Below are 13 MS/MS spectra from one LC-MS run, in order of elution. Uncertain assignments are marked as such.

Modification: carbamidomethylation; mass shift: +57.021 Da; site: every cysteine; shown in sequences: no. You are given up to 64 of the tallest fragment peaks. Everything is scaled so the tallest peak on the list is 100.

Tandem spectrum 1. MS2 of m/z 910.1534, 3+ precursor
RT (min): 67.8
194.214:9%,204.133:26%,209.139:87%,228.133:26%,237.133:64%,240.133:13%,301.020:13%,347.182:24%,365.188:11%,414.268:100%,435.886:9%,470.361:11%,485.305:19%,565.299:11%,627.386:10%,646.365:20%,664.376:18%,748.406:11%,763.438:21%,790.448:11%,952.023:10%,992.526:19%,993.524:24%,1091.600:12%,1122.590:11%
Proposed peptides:
- HVQVTVVTESGEKELVTTYAAAPIGK with an M+1 precursor: very high
Formula: C121H199N31O40 | Theoretical neutral mass: 2726.4491 Da | Matched intensity: 88% | Bonds covered: 13 of 25
Peak annotations:
194.214:9% ?,204.133:26% y2,209.139:87% a2,228.133:26% int. VQ,237.133:64% b2,240.133:13% int. AAP,301.020:13% ?,347.182:24% b3-H2O,365.188:11% b3,414.268:100% y4,435.886:9% ?,470.361:11% ?,485.305:19% y5,565.299:11% b5,627.386:10% y7,646.365:20% b6-H2O,664.376:18% b6,748.406:11% ?,763.438:21% b7,790.448:11% y8,952.023:10% ?,992.526:19% y10,993.524:24% b9,1091.600:12% y11,1122.590:11% ?

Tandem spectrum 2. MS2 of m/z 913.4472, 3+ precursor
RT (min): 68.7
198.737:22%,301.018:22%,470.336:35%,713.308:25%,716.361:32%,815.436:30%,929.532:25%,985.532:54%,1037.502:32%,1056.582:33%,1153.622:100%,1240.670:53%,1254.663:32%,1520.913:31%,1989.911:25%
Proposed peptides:
- HLFRPDEAAESQDSPAGLVQQGLDR with an M+2 precursor: high
Formula: C116H182N36O41 | Theoretical neutral mass: 2735.3263 Da | Matched intensity: 61% | Bonds covered: 7 of 24
Peak annotations:
198.737:22% ?,301.018:22% ?,470.336:35% ?,713.308:25% ?,716.361:32% y6,815.436:30% y7,929.532:25% ?,985.532:54% y9,1037.502:32% b9,1056.582:33% y10,1153.622:100% y11,1240.670:53% y12,1254.663:32% ?,1520.913:31% ?,1989.911:25% ?

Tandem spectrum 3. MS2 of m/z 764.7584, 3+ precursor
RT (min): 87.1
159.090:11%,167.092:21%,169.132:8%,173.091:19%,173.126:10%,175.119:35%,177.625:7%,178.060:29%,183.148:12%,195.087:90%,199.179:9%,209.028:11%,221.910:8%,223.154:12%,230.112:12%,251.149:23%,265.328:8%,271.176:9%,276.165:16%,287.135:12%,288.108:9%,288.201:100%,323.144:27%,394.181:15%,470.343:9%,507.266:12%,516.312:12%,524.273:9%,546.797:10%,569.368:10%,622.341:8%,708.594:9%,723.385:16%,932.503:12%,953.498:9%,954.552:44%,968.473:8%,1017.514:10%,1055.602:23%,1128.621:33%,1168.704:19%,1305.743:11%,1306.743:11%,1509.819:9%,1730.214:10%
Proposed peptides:
- GHQALLDHLHLTPLLDLDLR with an M+2 precursor: very high
Formula: C103H168N30O29 | Theoretical neutral mass: 2289.2593 Da | Matched intensity: 55% | Bonds covered: 10 of 19
Peak annotations:
159.090:11% ?,167.092:21% a2,169.132:8% ?,173.091:19% ?,173.126:10% ?,175.119:35% y1,177.625:7% ?,178.060:29% ?,183.148:12% ?,195.087:90% b2,199.179:9% ?,209.028:11% ?,221.910:8% ?,223.154:12% int. HL-CO,230.112:12% ?,251.149:23% int. HL,265.328:8% ?,271.176:9% y2-NH3,276.165:16% ?,287.135:12% ?,288.108:9% ?,288.201:100% y2,323.144:27% b3,394.181:15% b4,470.343:9% ?,507.266:12% b5,516.312:12% y4,524.273:9% ?,546.797:10% ?,569.368:10% ?,622.341:8% ?,708.594:9% ?,723.385:16% ?,932.503:12% ?,953.498:9% ?,954.552:44% y8,968.473:8% ?,1017.514:10% ?,1055.602:23% y9,1128.621:33% ?,1168.704:19% ?,1305.743:11% y11,1306.743:11% y11 iso1,1509.819:9% ?,1730.214:10% ?

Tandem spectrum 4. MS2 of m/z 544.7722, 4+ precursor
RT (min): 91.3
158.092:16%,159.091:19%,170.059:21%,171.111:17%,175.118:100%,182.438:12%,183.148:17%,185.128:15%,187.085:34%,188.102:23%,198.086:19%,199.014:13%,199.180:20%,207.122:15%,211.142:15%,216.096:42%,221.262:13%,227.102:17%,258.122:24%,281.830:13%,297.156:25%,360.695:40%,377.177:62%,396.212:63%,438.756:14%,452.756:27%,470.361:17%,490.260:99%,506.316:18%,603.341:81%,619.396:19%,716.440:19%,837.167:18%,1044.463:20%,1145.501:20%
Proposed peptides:
- NTVFMVTHDVDEAILLSDR with an M+1 precursor: high
Formula: C94H151N25O32S | Theoretical neutral mass: 2174.0678 Da | Matched intensity: 48% | Bonds covered: 5 of 18
Peak annotations:
158.092:16% y1-NH3,159.091:19% ?,170.059:21% ?,171.111:17% ?,175.118:100% y1,182.438:12% ?,183.148:17% ?,185.128:15% int. AI,187.085:34% ?,188.102:23% a2,198.086:19% b2-H2O,199.014:13% ?,199.180:20% ?,207.122:15% ?,211.142:15% ?,216.096:42% b2,221.262:13% ?,227.102:17% ?,258.122:24% ?,281.830:13% ?,297.156:25% b3-H2O,360.695:40% ?,377.177:62% y3,396.212:63% ?,438.756:14% ?,452.756:27% ?,470.361:17% ?,490.260:99% y4,506.316:18% ?,603.341:81% y5,619.396:19% ?,716.440:19% ?,837.167:18% ?,1044.463:20% ?,1145.501:20% ?

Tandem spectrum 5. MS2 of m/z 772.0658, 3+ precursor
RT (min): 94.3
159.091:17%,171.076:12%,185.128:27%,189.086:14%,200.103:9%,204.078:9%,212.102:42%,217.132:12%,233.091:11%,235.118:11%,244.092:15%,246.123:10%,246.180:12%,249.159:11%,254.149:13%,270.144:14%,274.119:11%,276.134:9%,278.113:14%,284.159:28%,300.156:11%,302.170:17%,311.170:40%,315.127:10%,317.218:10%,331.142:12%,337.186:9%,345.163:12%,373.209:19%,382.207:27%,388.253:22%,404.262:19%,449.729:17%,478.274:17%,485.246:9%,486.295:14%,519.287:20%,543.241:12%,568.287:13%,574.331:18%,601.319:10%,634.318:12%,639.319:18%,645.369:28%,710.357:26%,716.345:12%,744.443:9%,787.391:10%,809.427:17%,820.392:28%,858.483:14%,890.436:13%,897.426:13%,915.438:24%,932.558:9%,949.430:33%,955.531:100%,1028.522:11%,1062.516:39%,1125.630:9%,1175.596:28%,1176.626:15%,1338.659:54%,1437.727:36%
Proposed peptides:
- TSLALDDAQICAVPNVAWAAVK with an M+1 precursor: very high
Formula: C102H165N27O32S | Theoretical neutral mass: 2312.1835 Da | Matched intensity: 60% | Bonds covered: 18 of 21
Peak annotations:
159.091:17% Imm-W,171.076:12% b2-H2O,185.128:27% int. LA,189.086:14% b2,200.103:9% int. AQ,204.078:9% ?,212.102:42% int. PN,217.132:12% ?,233.091:11% ?,235.118:11% ?,244.092:15% ?,246.123:10% ?,246.180:12% y2,249.159:11% ?,254.149:13% ?,270.144:14% ?,274.119:11% int. IC,276.134:9% ?,278.113:14% ?,284.159:28% b3-H2O,300.156:11% int. ALD,302.170:17% b3,311.170:40% int. VPN,315.127:10% int. DAQ,317.218:10% y3,331.142:12% int. CAV,337.186:9% ?,345.163:12% ?,373.209:19% b4,382.207:27% int. AVPN,388.253:22% y4,404.262:19% ?,449.729:17% ?,478.274:17% y9++,485.246:9% ?,486.295:14% b5,519.287:20% y10-NH3++,543.241:12% ?,568.287:13% int. PNVAW,574.331:18% y5,601.319:10% b6,634.318:12% ?,639.319:18% int. PNVAWA,645.369:28% y6,710.357:26% ?,716.345:12% b7,744.443:9% y7,787.391:10% b8,809.427:17% ?,820.392:28% ?,858.483:14% y8,890.436:13% ?,897.426:13% b9-H2O,915.438:24% b9,932.558:9% ?,949.430:33% ?,955.531:100% y9,1028.522:11% b10,1062.516:39% ?,1125.630:9% y11,1175.596:28% ?,1176.626:15% ?,1338.659:54% ?,1437.727:36% b14-H2O

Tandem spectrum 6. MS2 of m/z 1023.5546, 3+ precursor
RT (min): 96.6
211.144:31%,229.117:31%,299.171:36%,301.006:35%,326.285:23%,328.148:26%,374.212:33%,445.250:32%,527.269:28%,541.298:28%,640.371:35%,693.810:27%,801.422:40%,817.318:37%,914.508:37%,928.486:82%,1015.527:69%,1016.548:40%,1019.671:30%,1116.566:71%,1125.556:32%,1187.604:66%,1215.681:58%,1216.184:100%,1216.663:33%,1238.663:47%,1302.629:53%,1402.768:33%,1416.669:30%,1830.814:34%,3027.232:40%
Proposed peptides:
- VIGQELPGAPHEVLLVLDATSGQNALAQAR with an M+1 precursor: high
Formula: C134H223N39O43 | Theoretical neutral mass: 3066.6462 Da | Matched intensity: 36% | Bonds covered: 7 of 29
Peak annotations:
211.144:31% ?,229.117:31% ?,299.171:36% int. IGQ,301.006:35% ?,326.285:23% ?,328.148:26% ?,374.212:33% y3,445.250:32% y4,527.269:28% ?,541.298:28% y5-NH3,640.371:35% ?,693.810:27% ?,801.422:40% ?,817.318:37% ?,914.508:37% ?,928.486:82% y9,1015.527:69% y10,1016.548:40% ?,1019.671:30% ?,1116.566:71% y11,1125.556:32% ?,1187.604:66% y12,1215.681:58% ?,1216.184:100% ?,1216.663:33% ?,1238.663:47% ?,1302.629:53% y13,1402.768:33% ?,1416.669:30% ?,1830.814:34% ?,3027.232:40% ?

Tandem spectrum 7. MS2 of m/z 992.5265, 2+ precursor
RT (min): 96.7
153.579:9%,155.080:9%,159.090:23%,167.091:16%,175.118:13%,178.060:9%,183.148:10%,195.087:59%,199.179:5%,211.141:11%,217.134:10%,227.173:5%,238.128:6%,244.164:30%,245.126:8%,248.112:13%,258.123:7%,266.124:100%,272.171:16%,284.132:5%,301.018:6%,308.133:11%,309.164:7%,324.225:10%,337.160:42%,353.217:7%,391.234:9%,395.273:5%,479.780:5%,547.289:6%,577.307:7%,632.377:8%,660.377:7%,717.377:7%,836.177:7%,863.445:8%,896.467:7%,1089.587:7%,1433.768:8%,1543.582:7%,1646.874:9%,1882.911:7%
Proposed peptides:
- GHAAPLLYAAWAEAGLFPK with an M+1 precursor: very high
Formula: C96H139N23O23 | Theoretical neutral mass: 1982.0414 Da | Matched intensity: 74% | Bonds covered: 9 of 18
Peak annotations:
153.579:9% ?,155.080:9% ?,159.090:23% Imm-W,167.091:16% a2,175.118:13% ?,178.060:9% ?,183.148:10% int. PL-CO,195.087:59% b2,199.179:5% int. LL-CO,211.141:11% int. PL,217.134:10% int. FP-CO,227.173:5% int. LL,238.128:6% a3,244.164:30% y2,245.126:8% int. FP,248.112:13% b3-H2O,258.123:7% int. AW,266.124:100% b3,272.171:16% ?,284.132:5% ?,301.018:6% ?,308.133:11% ?,309.164:7% a4,324.225:10% int. PLL,337.160:42% b4,353.217:7% int. AAPL,391.234:9% y3,395.273:5% ?,479.780:5% ?,547.289:6% b6,577.307:7% ?,632.377:8% y6,660.377:7% b7,717.377:7% ?,836.177:7% ?,863.445:8% ?,896.467:7% ?,1089.587:7% y10,1433.768:8% ?,1543.582:7% ?,1646.874:9% y15,1882.911:7% ?

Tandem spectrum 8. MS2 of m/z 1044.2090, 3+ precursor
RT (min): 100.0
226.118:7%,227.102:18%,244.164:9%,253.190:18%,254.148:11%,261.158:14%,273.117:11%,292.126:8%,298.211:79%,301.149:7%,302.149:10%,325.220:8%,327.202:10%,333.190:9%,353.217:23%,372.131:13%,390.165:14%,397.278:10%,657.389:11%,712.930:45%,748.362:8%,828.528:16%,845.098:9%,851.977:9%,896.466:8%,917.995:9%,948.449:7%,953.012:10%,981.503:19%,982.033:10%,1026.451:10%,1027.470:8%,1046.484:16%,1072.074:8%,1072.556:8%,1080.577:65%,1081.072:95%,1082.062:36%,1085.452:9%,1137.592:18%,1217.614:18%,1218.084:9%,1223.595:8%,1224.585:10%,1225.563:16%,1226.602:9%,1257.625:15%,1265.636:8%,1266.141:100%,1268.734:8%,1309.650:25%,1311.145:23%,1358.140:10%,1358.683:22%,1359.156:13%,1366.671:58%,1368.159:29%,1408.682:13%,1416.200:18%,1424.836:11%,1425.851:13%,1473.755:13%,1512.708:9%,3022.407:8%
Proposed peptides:
- AIIVNSPCNPTGAMYDRPTLEAIATLALR with an M+2 precursor: high
Formula: C136H226N38O42S2 | Theoretical neutral mass: 3127.6158 Da | Matched intensity: 58% | Bonds covered: 12 of 28
Peak annotations:
226.118:7% ?,227.102:18% ?,244.164:9% ?,253.190:18% ?,254.148:11% ?,261.158:14% ?,273.117:11% ?,292.126:8% ?,298.211:79% b3,301.149:7% int. VNS,302.149:10% ?,325.220:8% ?,327.202:10% int. IVN,333.190:9% ?,353.217:23% ?,372.131:13% int. PCN,390.165:14% ?,397.278:10% b4,657.389:11% ?,712.930:45% y13++,748.362:8% ?,828.528:16% y8,845.098:9% ?,851.977:9% y15++,896.466:8% ?,917.995:9% ?,948.449:7% ?,953.012:10% y17++,981.503:19% ?,982.033:10% ?,1026.451:10% ?,1027.470:8% ?,1046.484:16% ?,1072.074:8% y20-NH3++,1072.556:8% ?,1080.577:65% y20++,1081.072:95% y20++ iso1,1082.062:36% ?,1085.452:9% ?,1137.592:18% y21++,1217.614:18% y22++,1218.084:9% ?,1223.595:8% ?,1224.585:10% b12,1225.563:16% ?,1226.602:9% ?,1257.625:15% y23-NH3++,1265.636:8% ?,1266.141:100% y23++,1268.734:8% y12,1309.650:25% y24++,1311.145:23% ?,1358.140:10% y25-NH3++,1358.683:22% ?,1359.156:13% ?,1366.671:58% y25++,1368.159:29% ?,1408.682:13% b14-H2O,1416.200:18% y26++,1424.836:11% y13,1425.851:13% y13 iso1,1473.755:13% ?,1512.708:9% ?,3022.407:8% ?

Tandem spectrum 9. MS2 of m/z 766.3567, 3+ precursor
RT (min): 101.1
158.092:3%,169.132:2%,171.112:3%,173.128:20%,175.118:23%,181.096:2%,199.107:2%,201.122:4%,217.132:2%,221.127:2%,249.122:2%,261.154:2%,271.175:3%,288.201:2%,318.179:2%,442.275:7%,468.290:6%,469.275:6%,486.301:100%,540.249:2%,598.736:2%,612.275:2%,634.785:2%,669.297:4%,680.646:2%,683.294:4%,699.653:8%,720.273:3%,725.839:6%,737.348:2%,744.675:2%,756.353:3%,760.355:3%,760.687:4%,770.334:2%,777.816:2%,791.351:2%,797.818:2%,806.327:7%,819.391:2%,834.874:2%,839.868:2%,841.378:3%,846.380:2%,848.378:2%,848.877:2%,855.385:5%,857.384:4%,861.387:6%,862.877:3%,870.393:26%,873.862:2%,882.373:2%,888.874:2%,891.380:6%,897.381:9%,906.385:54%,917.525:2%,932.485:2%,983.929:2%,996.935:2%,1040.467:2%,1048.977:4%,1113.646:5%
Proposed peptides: no peptide assigned

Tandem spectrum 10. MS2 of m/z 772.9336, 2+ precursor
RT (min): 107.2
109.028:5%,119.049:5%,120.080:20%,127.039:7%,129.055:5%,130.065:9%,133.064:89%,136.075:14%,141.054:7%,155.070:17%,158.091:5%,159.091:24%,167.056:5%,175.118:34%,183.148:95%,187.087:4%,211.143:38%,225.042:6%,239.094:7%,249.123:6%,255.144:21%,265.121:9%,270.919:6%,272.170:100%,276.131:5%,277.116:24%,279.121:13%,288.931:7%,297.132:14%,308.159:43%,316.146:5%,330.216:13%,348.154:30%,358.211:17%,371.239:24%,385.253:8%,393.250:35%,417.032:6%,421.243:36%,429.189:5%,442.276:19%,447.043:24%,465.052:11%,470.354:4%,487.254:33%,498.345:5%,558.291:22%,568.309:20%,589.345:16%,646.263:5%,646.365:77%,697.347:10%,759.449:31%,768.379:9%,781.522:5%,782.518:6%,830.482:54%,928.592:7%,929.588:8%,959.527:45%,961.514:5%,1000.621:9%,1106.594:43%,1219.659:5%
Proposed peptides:
- QVPIFEALGFAVPR with an M+1 precursor: very high
Formula: C74H114N18O18 | Theoretical neutral mass: 1542.8558 Da | Matched intensity: 67% | Bonds covered: 10 of 13
Peak annotations:
109.028:5% ?,119.049:5% ?,120.080:20% Imm-F,127.039:7% ?,129.055:5% ?,130.065:9% ?,133.064:89% ?,136.075:14% ?,141.054:7% ?,155.070:17% ?,158.091:5% y1-NH3,159.091:24% ?,167.056:5% ?,175.118:34% y1,183.148:95% int. PI-CO,187.087:4% ?,211.143:38% int. PI,225.042:6% ?,239.094:7% ?,249.123:6% int. FE-CO,255.144:21% y2-NH3,265.121:9% ?,270.919:6% ?,272.170:100% y2,276.131:5% int. GFA,277.116:24% int. FE,279.121:13% ?,288.931:7% ?,297.132:14% ?,308.159:43% b3-NH3,316.146:5% ?,330.216:13% ?,348.154:30% int. FEA,358.211:17% int. PIF,371.239:24% y3,385.253:8% ?,393.250:35% ?,417.032:6% ?,421.243:36% b4-NH3,429.189:5% ?,442.276:19% y4,447.043:24% ?,465.052:11% ?,470.354:4% ?,487.254:33% int. PIFE,498.345:5% ?,558.291:22% int. PIFEA,568.309:20% b5-NH3,589.345:16% y5,646.263:5% ?,646.365:77% y6,697.347:10% b6-NH3,759.449:31% y7,768.379:9% ?,781.522:5% ?,782.518:6% ?,830.482:54% y8,928.592:7% ?,929.588:8% ?,959.527:45% y9,961.514:5% ?,1000.621:9% ?,1106.594:43% y10,1219.659:5% ?

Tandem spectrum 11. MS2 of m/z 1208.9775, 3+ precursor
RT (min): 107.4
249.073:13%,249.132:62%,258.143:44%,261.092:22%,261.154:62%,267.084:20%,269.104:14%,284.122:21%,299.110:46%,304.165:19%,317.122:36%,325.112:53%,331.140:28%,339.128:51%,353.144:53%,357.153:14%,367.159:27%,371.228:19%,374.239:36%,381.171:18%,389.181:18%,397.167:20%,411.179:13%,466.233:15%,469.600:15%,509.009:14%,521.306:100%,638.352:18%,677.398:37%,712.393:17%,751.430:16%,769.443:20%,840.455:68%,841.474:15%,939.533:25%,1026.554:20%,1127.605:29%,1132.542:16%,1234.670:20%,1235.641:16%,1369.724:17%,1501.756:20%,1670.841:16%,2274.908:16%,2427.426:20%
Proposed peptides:
- TVGITSPLPADLSLGLGSSSVGLMELTSVYGVFLNK with an M+2 precursor: high
Formula: C163H268N38O52S | Theoretical neutral mass: 3621.9216 Da | Matched intensity: 45% | Bonds covered: 12 of 35
Peak annotations:
249.073:13% ?,249.132:62% ?,258.143:44% b3,261.092:22% ?,261.154:62% y2,267.084:20% ?,269.104:14% ?,284.122:21% int. PAD,299.110:46% ?,304.165:19% int. GVF,317.122:36% ?,325.112:53% ?,331.140:28% ?,339.128:51% ?,353.144:53% ?,357.153:14% ?,367.159:27% ?,371.228:19% b4,374.239:36% y3,381.171:18% ?,389.181:18% ?,397.167:20% ?,411.179:13% ?,466.233:15% ?,469.600:15% ?,509.009:14% ?,521.306:100% y4,638.352:18% b7-H2O,677.398:37% y6,712.393:17% ?,751.430:16% b8-H2O,769.443:20% b8,840.455:68% y7,841.474:15% ?,939.533:25% y8,1026.554:20% y9,1127.605:29% y10,1132.542:16% ?,1234.670:20% b13-H2O,1235.641:16% ?,1369.724:17% y12,1501.756:20% ?,1670.841:16% ?,2274.908:16% ?,2427.426:20% ?

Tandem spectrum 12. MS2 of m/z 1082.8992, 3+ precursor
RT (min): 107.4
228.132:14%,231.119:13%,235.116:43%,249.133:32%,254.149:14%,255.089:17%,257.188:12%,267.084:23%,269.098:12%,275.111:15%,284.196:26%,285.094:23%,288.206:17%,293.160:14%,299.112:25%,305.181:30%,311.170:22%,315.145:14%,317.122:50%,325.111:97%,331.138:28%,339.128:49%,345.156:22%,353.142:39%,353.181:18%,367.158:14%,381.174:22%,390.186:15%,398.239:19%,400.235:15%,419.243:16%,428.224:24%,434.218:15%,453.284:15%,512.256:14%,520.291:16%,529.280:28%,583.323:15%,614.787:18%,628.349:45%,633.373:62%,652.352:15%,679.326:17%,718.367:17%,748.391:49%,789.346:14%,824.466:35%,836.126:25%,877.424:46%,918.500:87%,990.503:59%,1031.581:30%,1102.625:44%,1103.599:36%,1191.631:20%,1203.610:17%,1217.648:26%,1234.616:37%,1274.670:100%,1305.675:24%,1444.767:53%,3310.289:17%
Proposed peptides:
- ALVNMVMNSNTAALAEGLGLGDALGLDLTMLR with an M+2 precursor: high
Formula: C138H238N38O45S3 | Theoretical neutral mass: 3243.6665 Da | Matched intensity: 37% | Bonds covered: 15 of 31
Peak annotations:
228.132:14% int. GLG,231.119:13% ?,235.116:43% ?,249.133:32% ?,254.149:14% ?,255.089:17% ?,257.188:12% ?,267.084:23% ?,269.098:12% ?,275.111:15% ?,284.196:26% b3,285.094:23% ?,288.206:17% y2,293.160:14% ?,299.112:25% ?,305.181:30% ?,311.170:22% ?,315.145:14% ?,317.122:50% ?,325.111:97% ?,331.138:28% ?,339.128:49% ?,345.156:22% int. VNM,353.142:39% ?,353.181:18% ?,367.158:14% ?,381.174:22% ?,390.186:15% ?,398.239:19% b4,400.235:15% ?,419.243:16% y3,428.224:24% ?,434.218:15% ?,453.284:15% ?,512.256:14% b5-NH3,520.291:16% y4,529.280:28% b5,583.323:15% ?,614.787:18% ?,628.349:45% b6,633.373:62% y5,652.352:15% ?,679.326:17% ?,718.367:17% ?,748.391:49% y6,789.346:14% ?,824.466:35% ?,836.126:25% ?,877.424:46% ?,918.500:87% y8,990.503:59% ?,1031.581:30% y9,1102.625:44% y10,1103.599:36% ?,1191.631:20% ?,1203.610:17% ?,1217.648:26% y11,1234.616:37% ?,1274.670:100% y12,1305.675:24% ?,1444.767:53% y14,3310.289:17% ?

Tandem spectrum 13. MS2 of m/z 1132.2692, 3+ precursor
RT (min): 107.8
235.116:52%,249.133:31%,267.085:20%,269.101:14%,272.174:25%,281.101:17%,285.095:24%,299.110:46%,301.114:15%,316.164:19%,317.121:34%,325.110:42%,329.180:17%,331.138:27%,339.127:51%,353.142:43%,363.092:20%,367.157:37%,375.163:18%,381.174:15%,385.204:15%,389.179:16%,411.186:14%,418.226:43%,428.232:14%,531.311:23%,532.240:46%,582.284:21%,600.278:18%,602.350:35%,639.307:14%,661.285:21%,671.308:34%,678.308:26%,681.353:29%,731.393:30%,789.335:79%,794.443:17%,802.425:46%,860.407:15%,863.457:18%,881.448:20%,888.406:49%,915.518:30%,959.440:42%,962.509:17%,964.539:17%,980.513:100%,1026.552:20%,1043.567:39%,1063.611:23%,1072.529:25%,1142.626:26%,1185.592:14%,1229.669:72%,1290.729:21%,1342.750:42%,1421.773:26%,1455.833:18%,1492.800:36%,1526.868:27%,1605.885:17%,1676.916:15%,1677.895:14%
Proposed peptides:
- WIQGDAPLVPAFTDEQVALLSVQLAEALAEAK with an M+1 precursor: very high
Formula: C155H245N37O48 | Theoretical neutral mass: 3392.7868 Da | Matched intensity: 43% | Bonds covered: 17 of 31
Peak annotations:
235.116:52% ?,249.133:31% ?,267.085:20% ?,269.101:14% ?,272.174:25% a2,281.101:17% ?,285.095:24% ?,299.110:46% ?,301.114:15% int. QGD,316.164:19% int. PAF,317.121:34% ?,325.110:42% ?,329.180:17% y3-H2O,331.138:27% ?,339.127:51% ?,353.142:43% ?,363.092:20% ?,367.157:37% ?,375.163:18% ?,381.174:15% ?,385.204:15% int. LAEA,389.179:16% ?,411.186:14% ?,418.226:43% y4,428.232:14% b3,531.311:23% y5,532.240:46% int. PAFTD,582.284:21% ?,600.278:18% b5,602.350:35% y6,639.307:14% ?,661.285:21% ?,671.308:34% b6,678.308:26% ?,681.353:29% ?,731.393:30% y7,789.335:79% ?,794.443:17% ?,802.425:46% y8,860.407:15% ?,863.457:18% ?,881.448:20% b8,888.406:49% ?,915.518:30% y9,959.440:42% ?,962.509:17% b9-H2O,964.539:17% ?,980.513:100% b9,1026.552:20% y10-NH3,1043.567:39% y10,1063.611:23% ?,1072.529:25% ?,1142.626:26% y11,1185.592:14% ?,1229.669:72% y12,1290.729:21% ?,1342.750:42% y13,1421.773:26% ?,1455.833:18% y14,1492.800:36% ?,1526.868:27% y15,1605.885:17% ?,1676.916:15% ?,1677.895:14% ?

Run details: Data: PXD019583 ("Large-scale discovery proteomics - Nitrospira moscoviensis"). organism=Nitrospira moscoviensis. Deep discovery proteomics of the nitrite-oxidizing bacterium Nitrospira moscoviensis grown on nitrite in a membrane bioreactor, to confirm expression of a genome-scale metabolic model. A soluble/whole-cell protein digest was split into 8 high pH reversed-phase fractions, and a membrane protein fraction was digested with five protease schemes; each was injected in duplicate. Cleavage enzyme: trypsin. What were the spectra measured on? Q Exactive.